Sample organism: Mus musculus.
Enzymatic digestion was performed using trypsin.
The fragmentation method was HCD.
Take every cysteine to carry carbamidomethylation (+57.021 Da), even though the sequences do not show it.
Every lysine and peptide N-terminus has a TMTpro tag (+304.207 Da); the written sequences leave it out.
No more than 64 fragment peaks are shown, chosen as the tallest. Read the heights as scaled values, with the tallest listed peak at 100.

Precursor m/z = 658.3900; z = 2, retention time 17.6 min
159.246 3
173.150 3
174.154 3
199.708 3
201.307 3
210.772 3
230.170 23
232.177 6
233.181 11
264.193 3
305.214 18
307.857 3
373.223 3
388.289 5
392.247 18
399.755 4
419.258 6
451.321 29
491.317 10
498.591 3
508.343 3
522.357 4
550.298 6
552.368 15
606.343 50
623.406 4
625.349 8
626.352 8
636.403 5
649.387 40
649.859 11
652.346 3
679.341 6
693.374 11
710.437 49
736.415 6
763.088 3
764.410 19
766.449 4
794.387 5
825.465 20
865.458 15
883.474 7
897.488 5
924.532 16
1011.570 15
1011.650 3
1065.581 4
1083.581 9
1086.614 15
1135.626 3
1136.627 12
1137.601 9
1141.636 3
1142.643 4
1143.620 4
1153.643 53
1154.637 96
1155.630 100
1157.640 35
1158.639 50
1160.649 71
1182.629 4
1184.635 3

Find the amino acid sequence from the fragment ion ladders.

Precursor record: m/z 658.3900 | charge 2+ | neutral mass 1314.765 Da.

y ions in order from the C-terminus, measured from water plus a proton (19.018):
y1 451.321: +432.303 = K(+304.21)
y2 552.368: +101.047 = T
y3 623.406: +71.038 = A
y4 710.437: +87.031 = S
y5 825.465: +115.028 = D
y6 924.532: +99.067 = V
Intact peptide (MH+) less the final y ion: 391.24 = S with the terminal +304.21

With a proton (1.007) as the starting point, the b ladder from the N-terminus reads:
b1 392.247: +391.240 = S with the terminal +304.21
b2 491.317: +99.070 = V
b3 606.343: +115.026 = D
b4 693.374: +87.031 = S
b5 764.410: +71.036 = A
b6 865.458: +101.048 = T
MH+ less water exceeds the last b ion by 432.30, corresponding to K(+304.21)

SVDSATK matches; calculated mass 1314.764 Da.

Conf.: 99%
Annotation: 305.21 whole tag | 392.25 b1 | 451.32 y1 | 491.32 b2 | 552.37 y2 | 606.34 b3 | 623.41 y3 | 649.39 precursor-H2O++ | 693.37 b4 | 710.44 y4 | 736.42 a5 | 764.41 b5 | 825.47 y5 | 865.46 b6 | 924.53 y6